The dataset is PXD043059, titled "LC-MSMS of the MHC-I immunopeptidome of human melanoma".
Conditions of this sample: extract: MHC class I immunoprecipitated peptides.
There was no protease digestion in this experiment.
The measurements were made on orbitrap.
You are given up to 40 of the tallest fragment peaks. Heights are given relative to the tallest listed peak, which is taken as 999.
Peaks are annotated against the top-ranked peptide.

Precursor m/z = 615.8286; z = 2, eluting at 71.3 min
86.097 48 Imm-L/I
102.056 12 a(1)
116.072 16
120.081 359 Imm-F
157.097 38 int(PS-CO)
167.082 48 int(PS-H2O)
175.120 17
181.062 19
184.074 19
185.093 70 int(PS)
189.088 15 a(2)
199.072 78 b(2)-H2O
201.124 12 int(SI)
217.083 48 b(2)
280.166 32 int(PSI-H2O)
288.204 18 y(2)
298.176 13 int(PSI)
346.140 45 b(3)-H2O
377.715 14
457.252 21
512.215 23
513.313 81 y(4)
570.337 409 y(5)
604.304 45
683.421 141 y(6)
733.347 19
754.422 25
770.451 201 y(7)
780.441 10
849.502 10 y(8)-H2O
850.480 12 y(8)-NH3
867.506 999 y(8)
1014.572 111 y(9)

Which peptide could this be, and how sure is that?
ESFPSIGPQRL (99%)